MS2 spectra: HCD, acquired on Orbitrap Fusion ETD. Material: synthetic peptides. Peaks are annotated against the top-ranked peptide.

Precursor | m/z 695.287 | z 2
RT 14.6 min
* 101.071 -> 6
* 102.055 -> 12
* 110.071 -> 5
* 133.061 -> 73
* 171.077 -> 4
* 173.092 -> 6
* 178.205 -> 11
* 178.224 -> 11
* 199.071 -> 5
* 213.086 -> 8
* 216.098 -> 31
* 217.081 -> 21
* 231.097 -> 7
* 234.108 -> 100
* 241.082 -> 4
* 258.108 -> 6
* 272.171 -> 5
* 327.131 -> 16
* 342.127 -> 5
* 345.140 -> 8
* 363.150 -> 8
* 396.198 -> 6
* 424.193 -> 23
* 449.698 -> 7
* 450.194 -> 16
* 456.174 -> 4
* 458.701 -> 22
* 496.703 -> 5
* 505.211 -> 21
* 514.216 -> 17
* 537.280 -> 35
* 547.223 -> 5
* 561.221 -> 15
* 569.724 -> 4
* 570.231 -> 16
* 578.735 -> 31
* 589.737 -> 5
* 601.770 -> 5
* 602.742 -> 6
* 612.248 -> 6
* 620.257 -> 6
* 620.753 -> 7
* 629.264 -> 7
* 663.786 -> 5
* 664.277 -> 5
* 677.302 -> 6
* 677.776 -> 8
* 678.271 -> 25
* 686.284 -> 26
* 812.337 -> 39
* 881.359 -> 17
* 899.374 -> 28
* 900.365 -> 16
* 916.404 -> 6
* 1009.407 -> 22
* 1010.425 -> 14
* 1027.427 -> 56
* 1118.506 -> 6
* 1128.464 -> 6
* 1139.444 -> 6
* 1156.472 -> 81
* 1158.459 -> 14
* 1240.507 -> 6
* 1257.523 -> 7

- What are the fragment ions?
  - 234.108: y2
- 1156.472: b11
- 133.061: y1
- 1027.427: b10
- 812.337: b8
- 537.280: b6
- 216.098: b3
- 578.735: b11 2+
- 899.374: b9
- 686.284: precursor-H2O 2+
- 424.193: b5
- 1009.407: b10-H2O
- 505.211: b10-H2O 2+
- 217.081: y2-NH3
- 514.216: b10 2+
- 881.359: b9-H2O
- 450.194: b9 2+
- 570.231: b11-NH3 2+
- 900.365: b9 isotope
- 561.221: y5-NH3
- 1010.425: b10-H2O isotope
- 102.055: immonium E
- 345.140: y3-H2O
- 363.150: y3
- 213.086: int ET-H2O
- 620.753: b12-NH3 2+
- 1257.523: b12
- 231.097: int ET
- 629.264: b12 2+
- 1128.464: a11
- 1240.507: b12-NH3
- 101.071: immonium Q
- 620.257: b12-H2O 2+
- 258.108: int QE
- 1139.444: b11-NH3
- 396.198: a5
- 110.071: immonium H
- 569.724: b11-H2O 2+

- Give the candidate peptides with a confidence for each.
  SGAAHLC(+57.02)DSQETN (confident, 99%)

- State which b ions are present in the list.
  b3, b5, b6, b8, b9, b10, b11 and b12.